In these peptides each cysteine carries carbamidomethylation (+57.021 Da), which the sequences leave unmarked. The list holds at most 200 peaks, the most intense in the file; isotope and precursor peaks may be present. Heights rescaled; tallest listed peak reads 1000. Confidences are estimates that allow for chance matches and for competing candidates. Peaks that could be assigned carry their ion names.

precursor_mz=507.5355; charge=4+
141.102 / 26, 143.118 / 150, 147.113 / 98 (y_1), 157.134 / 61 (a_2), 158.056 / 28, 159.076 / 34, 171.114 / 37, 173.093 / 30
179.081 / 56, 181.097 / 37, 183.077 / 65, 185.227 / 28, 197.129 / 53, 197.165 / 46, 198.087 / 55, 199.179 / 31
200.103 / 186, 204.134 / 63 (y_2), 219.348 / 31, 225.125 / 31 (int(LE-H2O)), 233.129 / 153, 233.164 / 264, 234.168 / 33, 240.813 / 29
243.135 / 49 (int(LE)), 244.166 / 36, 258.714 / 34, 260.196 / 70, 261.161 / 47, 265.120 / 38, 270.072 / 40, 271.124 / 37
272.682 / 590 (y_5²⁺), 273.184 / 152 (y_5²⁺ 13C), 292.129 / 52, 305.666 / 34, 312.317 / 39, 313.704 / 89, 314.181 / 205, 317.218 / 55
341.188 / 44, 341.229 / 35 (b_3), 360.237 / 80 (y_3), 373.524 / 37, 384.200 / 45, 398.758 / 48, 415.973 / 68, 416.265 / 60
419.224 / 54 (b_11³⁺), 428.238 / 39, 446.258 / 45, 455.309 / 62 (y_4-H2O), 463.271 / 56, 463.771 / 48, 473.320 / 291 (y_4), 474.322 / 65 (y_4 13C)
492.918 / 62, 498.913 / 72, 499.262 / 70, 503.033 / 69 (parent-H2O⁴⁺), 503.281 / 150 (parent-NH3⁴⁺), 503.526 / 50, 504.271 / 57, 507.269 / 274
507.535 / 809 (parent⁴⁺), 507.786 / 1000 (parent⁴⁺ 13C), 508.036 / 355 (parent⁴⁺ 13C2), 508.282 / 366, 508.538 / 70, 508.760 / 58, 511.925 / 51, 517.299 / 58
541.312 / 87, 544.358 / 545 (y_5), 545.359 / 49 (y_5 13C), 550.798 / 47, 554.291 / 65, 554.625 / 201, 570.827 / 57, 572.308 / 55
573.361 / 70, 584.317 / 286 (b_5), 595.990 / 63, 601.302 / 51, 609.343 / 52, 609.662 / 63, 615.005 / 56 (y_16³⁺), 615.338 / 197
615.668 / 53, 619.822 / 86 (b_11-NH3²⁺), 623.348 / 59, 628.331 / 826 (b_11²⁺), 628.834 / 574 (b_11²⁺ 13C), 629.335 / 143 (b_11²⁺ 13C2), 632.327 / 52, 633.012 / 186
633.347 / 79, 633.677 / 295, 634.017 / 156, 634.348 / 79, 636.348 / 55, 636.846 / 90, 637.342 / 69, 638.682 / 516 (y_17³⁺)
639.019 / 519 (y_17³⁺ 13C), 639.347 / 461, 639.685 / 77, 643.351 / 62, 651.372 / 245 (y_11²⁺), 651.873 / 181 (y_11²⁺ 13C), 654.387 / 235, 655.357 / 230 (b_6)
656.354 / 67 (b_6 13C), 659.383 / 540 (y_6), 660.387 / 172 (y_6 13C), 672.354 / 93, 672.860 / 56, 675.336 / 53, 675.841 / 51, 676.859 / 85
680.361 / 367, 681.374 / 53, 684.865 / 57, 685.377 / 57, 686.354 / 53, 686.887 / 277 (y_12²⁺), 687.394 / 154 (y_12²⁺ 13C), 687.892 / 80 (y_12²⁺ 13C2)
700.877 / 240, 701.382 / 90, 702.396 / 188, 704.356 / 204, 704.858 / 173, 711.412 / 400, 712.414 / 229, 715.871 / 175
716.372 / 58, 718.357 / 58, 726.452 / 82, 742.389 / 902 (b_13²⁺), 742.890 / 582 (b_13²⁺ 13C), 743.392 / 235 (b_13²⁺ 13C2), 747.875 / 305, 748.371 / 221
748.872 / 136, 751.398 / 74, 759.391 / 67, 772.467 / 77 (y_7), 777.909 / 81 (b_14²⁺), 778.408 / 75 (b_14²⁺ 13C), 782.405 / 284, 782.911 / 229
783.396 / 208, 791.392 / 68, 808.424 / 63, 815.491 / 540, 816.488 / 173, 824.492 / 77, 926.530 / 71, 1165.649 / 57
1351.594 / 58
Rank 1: LARENAAMRLELDALRGK
Posterior probability: 99%
Calculated monoisotopic mass: 2026.1106 Da; Error: +1.1 ppm; Precursor neutral mass: 2026.113 Da; Stretches of unproven order: E4-N5, M8-E11

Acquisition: Taxon: Homo sapiens. Sample details: strain: U2OS; treatment: hydroxyurea; time: 2 h; extract: His10-SUMO-2 conjugate purification (denaturing). Proteins were cut into peptides with trypsin. Precursors were fragmented using HCD.